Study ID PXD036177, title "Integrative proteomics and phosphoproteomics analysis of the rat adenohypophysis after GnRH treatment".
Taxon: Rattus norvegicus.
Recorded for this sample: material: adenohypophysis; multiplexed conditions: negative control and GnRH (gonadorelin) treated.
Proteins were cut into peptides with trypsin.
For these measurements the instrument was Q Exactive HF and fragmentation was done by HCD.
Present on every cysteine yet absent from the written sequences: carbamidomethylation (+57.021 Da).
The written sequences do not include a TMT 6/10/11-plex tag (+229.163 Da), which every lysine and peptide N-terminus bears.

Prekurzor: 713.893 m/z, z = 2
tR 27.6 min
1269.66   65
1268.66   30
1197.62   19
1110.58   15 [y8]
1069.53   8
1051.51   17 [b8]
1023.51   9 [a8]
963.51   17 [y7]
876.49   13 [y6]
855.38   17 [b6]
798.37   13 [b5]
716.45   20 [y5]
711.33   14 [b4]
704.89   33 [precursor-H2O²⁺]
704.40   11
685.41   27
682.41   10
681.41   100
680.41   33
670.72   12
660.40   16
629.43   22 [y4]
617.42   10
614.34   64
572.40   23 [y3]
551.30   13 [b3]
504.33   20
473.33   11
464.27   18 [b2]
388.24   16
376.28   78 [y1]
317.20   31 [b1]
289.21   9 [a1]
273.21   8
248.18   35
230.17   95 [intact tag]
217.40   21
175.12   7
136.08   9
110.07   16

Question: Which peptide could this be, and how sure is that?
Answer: SFSCSGPVK
Probability: 0.99

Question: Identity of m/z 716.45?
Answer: You are looking at y5 at m/z 716.45, which corresponds to the last 5 residues (SGPVK), charge 1+.

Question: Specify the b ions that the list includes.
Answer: b1, b2, b3, b4, b5, b6 and b8.

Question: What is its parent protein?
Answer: Uncharacterized protein RGD1307907_predicted (Tmem87b, A6HQ39), residues 78 to 86.